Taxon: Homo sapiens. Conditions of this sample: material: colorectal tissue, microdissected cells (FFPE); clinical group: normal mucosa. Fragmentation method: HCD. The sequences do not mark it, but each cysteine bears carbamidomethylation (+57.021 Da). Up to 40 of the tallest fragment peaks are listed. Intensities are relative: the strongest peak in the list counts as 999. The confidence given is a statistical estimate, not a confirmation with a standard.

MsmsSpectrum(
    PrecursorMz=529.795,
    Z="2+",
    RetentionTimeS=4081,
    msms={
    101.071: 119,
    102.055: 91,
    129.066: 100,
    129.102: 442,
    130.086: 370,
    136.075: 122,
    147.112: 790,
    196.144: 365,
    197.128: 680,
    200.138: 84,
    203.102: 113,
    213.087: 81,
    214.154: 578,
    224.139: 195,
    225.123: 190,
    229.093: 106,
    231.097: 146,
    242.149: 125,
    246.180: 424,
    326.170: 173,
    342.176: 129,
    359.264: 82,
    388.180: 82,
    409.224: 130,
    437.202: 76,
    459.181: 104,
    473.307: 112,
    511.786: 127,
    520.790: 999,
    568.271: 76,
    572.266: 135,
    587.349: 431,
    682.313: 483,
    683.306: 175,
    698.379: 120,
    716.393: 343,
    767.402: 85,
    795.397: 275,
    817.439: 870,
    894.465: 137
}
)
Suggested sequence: QLTENNIVK, confident
Modifications: none; Intensity explained: 80%; Source protein: Prefoldin subunit 6 (PFDN6, O15212); Position in protein: 36-44; Species: Homo sapiens; Order not shown by the fragments: Q1-L2
Annotated peaks: 101.071 = a1, 102.055 = E immonium, 129.102 = y1-H2O, 130.086 = y1-NH3, 147.112 = y1, 203.102 = int(TE-CO), 213.087 = int(TE-H2O), 214.154 = a2, 224.139 = b2-H2O, 225.123 = b2-NH3, 229.093 = int(NN), 231.097 = int(TE), 242.149 = b2, 246.180 = y2, 326.170 = b3-NH3, 342.176 = int(NNI), 359.264 = y3, 409.224 = y7^2, 459.181 = int(TENN), 473.307 = y4, 520.790 = p-H2O^2, 568.271 = b5-H2O, 587.349 = y5, 682.313 = b6-H2O, 698.379 = y6-H2O, 716.393 = y6, 795.397 = b7-H2O, 817.439 = y7, 894.465 = b8-H2O